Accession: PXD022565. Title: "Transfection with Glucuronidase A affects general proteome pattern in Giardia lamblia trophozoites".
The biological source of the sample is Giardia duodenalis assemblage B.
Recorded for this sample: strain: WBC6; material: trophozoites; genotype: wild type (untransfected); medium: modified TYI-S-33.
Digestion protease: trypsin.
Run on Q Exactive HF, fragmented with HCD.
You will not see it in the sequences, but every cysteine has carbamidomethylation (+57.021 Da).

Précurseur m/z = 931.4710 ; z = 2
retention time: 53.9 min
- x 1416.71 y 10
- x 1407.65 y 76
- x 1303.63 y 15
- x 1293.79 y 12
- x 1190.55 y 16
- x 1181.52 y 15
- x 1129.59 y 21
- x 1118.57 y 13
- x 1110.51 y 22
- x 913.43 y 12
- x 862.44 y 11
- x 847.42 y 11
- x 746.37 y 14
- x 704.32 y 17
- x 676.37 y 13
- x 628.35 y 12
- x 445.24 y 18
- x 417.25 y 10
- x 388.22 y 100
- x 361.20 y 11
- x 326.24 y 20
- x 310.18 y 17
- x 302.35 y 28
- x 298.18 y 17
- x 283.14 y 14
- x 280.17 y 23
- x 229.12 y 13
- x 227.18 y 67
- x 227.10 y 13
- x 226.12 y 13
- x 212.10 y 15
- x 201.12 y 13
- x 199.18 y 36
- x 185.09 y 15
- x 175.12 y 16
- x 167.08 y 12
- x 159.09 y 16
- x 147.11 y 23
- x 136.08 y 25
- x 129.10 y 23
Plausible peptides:
* ILVEPEAGMTMLSEWR (0.90)
Modified residues: none; Elemental formula: C82H132N20O25S2; Theoretical neutral mass: 1860.9114 Da; Mass error: +8.6 ppm; Intensity explained: 33%; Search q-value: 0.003; Source protein: Kinase/ NEK / Serine/threonine protein kinase (QR46_0413, A0A132NZR5); Position in protein: 1078-1093; Species: Giardia duodenalis
Ions assigned:
mz,ion
159.09,W immonium
175.12,y1
199.18,a2
227.18,b2
326.24,b3
361.20,y2
704.32,y12^2+
1110.51,y9
1407.65,y12